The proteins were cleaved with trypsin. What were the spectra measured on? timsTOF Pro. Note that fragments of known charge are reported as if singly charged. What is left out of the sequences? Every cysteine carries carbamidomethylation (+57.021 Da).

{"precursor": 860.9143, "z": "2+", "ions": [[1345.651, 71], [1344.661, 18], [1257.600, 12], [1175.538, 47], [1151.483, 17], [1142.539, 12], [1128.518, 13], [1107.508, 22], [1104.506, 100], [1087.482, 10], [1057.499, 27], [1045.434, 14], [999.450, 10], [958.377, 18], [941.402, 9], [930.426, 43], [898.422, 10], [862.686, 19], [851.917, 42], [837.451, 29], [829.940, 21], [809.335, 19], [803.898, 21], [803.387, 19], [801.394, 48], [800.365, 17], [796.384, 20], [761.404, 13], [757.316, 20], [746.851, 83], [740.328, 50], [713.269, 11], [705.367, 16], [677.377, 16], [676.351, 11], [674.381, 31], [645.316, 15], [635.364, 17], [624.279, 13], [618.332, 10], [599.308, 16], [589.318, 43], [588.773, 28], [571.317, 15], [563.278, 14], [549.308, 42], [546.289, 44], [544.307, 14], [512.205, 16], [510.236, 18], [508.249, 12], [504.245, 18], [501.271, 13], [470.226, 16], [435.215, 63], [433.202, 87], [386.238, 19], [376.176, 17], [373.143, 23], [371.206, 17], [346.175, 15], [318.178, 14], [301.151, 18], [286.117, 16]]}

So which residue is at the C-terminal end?
K (lysine).

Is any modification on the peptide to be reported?
No reportable modification.

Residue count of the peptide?
Number of residues: 16.

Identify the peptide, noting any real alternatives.
- DLFGLASSEHDLSMAK (confidence 99%)

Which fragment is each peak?
m/z 549.308: y5
m/z 801.394: y7
m/z 930.426: y8
m/z 1104.506: y10
m/z 1175.538: y11
m/z 1345.651: y13
m/z 746.851: y14^2
m/z 803.387: y15^2
m/z 433.202: b4
m/z 546.289: b5
m/z 1057.499: b10
m/z 999.450: y9-18
m/z 1087.482: y10-17
m/z 599.308: b6-18
m/z 851.917: precursor-18^2

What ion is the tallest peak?
Ion y10 is the peak at m/z 1104.506: the last 10 residues (SSEHDLSMAK), charge 1+.